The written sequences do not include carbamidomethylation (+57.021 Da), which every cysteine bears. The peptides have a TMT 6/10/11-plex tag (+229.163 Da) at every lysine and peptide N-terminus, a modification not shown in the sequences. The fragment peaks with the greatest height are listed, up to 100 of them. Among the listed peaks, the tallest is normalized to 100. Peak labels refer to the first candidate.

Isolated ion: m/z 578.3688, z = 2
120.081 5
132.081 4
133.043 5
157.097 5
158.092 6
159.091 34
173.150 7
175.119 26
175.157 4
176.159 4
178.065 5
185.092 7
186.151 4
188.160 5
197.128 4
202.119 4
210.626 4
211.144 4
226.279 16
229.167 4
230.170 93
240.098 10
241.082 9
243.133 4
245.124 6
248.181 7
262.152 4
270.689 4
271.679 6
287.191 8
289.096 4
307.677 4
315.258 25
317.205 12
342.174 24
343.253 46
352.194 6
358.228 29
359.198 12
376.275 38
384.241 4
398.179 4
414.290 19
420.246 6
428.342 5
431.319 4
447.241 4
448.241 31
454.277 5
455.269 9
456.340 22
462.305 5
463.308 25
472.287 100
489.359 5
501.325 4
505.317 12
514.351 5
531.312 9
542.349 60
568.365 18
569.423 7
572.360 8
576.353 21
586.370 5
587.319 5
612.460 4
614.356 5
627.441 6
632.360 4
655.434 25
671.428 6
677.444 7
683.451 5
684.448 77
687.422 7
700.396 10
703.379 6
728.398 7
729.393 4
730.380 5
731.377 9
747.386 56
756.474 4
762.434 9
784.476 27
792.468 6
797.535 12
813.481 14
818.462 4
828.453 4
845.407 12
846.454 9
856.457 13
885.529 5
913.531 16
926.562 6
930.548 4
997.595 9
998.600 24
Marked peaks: y1 (175.119) | y2 (262.152) | y3 (359.198) | y4 (472.287) | y5 (587.319) | y6 (700.396) | y7 (813.481) | b1 (343.253) | b2 (456.340) | b3 (569.423) | b4 (684.448) | b5 (797.535) | y1-17 (158.092) | y2-17 (245.124) | y3-17 (342.174) | y4-18 (454.277) | a1 (315.258) | a2 (428.342) | intact tag (230.170)
First choice: LIIDLPSR, probability 0.99
Mass error: +0.4 ppm; Matched intensity: 37%; Bonds covered: 7 of 7; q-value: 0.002; Organism: Homo sapiens

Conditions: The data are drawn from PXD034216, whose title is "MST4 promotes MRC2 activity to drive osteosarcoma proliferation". The sample was taken from Homo sapiens. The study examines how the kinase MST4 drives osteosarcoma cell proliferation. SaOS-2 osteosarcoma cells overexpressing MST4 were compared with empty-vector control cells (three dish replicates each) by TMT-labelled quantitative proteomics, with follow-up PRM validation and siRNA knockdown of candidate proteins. Sample conditions: strain: SaOS-2; material: osteosarcoma cells; tmt mix: MST4 overexpression and empty vector control, three replicates each. Protein digestion was performed with trypsin. Recorded with HCD fragmentation (instrument: Orbitrap Fusion).